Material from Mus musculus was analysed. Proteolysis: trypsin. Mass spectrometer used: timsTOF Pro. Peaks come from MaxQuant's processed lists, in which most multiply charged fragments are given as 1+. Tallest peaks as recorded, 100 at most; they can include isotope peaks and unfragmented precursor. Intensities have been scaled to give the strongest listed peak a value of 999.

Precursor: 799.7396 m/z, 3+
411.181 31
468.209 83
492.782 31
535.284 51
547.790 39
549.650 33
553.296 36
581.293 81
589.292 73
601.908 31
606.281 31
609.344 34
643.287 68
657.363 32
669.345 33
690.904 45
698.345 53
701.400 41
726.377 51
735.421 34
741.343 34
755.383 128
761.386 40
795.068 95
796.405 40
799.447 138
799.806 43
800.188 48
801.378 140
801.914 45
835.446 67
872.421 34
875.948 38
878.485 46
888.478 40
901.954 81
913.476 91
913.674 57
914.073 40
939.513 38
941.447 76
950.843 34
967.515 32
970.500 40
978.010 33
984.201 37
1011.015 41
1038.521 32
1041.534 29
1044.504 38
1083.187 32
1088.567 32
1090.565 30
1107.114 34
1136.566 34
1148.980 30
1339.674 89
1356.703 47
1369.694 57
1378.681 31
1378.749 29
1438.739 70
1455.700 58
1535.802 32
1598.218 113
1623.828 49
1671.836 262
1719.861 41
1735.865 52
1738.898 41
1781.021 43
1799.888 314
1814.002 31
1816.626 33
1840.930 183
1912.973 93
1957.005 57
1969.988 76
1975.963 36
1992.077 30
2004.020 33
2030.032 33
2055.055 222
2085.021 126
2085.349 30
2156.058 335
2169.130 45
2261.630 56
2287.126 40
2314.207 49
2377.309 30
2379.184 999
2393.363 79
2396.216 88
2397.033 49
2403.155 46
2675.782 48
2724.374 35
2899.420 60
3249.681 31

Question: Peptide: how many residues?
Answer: Its length is 21 residues.

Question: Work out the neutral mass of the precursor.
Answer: 2396.197 Da, i.e. (m/z − 1.00728) × 3.

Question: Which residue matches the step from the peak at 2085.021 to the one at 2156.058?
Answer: Measured gap 71.037 versus residue mass 71.037: a match to alanine (A).

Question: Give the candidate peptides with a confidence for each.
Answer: QLADGLQYIFAHVGQLTGM(ox)YR
Estimated confidence: confident
Could also be: n/a

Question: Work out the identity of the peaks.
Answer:
b5-NH3+	468.209
b6-NH3+	581.293
y10++	589.292
y5+	643.287
y12++	698.345
b7+	726.377
b8-NH3+	872.421
y8+	941.447
b12-H2O+	1339.674
b13-H2O+	1438.739
b15-H2O+	1623.828
y14+	1671.836
y15+	1799.888
y17+	1969.988
y18+	2085.021
y19+	2156.058

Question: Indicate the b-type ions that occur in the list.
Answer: b7.

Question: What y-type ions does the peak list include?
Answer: y5, y8, y10, y12, y14, y15, y17, y18 and y19.

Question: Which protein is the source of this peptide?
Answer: Pre-mRNA-processing-splicing factor 8 (Prpf8, Q99PV0), residues 573 to 593.

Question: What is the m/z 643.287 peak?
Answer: The peak at m/z 643.287 is the ion y5+, which here means the last 5 residues (TGMYR), charge 1+.